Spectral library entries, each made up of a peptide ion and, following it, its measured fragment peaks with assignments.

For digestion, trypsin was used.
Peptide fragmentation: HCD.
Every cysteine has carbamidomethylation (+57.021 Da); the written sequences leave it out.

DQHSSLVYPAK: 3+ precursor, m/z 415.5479
130.087 21 y1-NH3
136.077 100 Y immonium
147.113 36 y1
159.092 24
215.140 25
218.151 20 y2
254.585 17
267.112 18
315.202 78 y3
344.976 33
409.202 21
435.744 29
473.226 17
478.268 29 y4
537.207 25 b5-H2O
538.218 18
594.294 17
650.291 40 b6-H2O
668.301 19 b6
941.897 16
Match confidence: 99%

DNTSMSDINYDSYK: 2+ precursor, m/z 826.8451
161.092 6 int(TS-CO)
171.077 7 int(TS-H2O)
173.129 7
175.120 9
185.056 10
185.091 5
189.087 7 int(TS)
191.084 8
195.040 6
202.083 14 a2
210.025 15
211.010 6
212.067 13 b2-H2O
213.051 9 b2-NH3
216.098 4 int(NT)
228.136 9 int(IN)
230.077 66 b2
246.156 5
268.094 13
285.120 15
302.118 6
303.131 5 a3
307.147 5
310.176 12 y2
313.116 26 b3-H2O
314.100 9 b3-NH3
331.127 14 b3
339.095 6
355.124 11
357.111 5
364.125 9
372.150 6
382.138 27
383.123 13
397.209 30 y3
400.148 30 b4-H2O
401.137 7 b4-NH3
418.159 6 b4
512.236 23 y4
560.279 23
617.263 5
659.347 18
675.300 25 y5
709.302 6
719.264 6
789.339 39 y6
809.361 16
842.519 7
843.517 8
902.436 24 y7
903.423 8
1013.420 5
1017.453 29 y8
1086.466 8 y9-H2O
1104.488 100 y9
1217.516 6 y10-H2O
1235.530 48 y10
1292.560 9
1304.540 6 y11-H2O
1322.568 40 y11
1423.611 10 y12
Match confidence: 99%

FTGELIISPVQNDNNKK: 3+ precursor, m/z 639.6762
159.077 15
159.093 13
169.134 17
173.129 13
175.119 12
176.107 98
183.114 11
186.091 16
187.071 24
197.129 12
199.181 75
201.124 39
215.140 13
216.098 13
221.129 87 a2
227.176 39
229.119 34
230.079 12
231.113 17 b2-H2O
243.135 15
249.124 44 b2
258.145 13
262.120 16
288.121 32 int(TGE)
299.140 25
300.156 68 int(GEL)
343.164 22
360.200 28
387.193 14
401.204 23 int(TGEL)
413.238 32 int(GELI)
473.286 16
514.287 13
520.270 12 y9-NH3++
528.776 72 y9++
560.318 62
563.787 11 y10-NH3++
572.294 57 y10++
628.836 26 y11++
661.356 14 b6
673.407 27
674.407 29
685.371 14 y12++
728.398 13
732.361 26 y6
787.448 29
788.449 55
789.441 16
825.380 11
835.431 12
843.408 22 y7-NH3
860.428 36 y7
891.453 11
935.509 28
945.465 14
959.491 20 y8
1039.523 14 y9-NH3
1049.544 34
1056.546 100 y9
1126.552 14 y10-NH3
1143.580 86 y10
1164.584 41
1175.557 19
1256.668 47 y11
Match confidence: 99%

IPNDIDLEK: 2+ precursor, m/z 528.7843
110.071 48
120.081 30
129.102 61 y1-H2O
130.087 37 y1-NH3
136.076 62
147.113 48 y1
155.119 12
173.129 21
175.120 16
182.129 8
183.113 20
183.150 12 a2
199.181 37
200.140 36
201.123 34
210.026 22
212.103 15
227.176 13
228.135 13
234.145 8
260.197 9
267.110 8
276.102 16
276.156 10 y2
305.182 11
325.151 11
327.132 16 int(PND)
389.244 14 y3
398.219 10
440.218 7 b4
458.191 8 int(NDID)
463.729 14 y8-NH3++
472.241 100 y8++
504.267 10 y4
515.330 18
520.301 27
555.246 17 int(PNDID)
601.196 10
603.349 19
614.404 8
617.353 11 y5
622.337 10
631.381 10
640.327 7 a6
668.332 10 b6
683.216 8
716.220 16
732.379 26 y6
733.397 8
743.441 9
752.316 7
753.376 8
756.396 9
829.273 34
830.296 14
830.476 9
838.420 8
846.424 54 y7
858.468 35
918.458 8
942.408 24
943.467 39 y8
944.457 12
959.517 20
Match confidence: 99%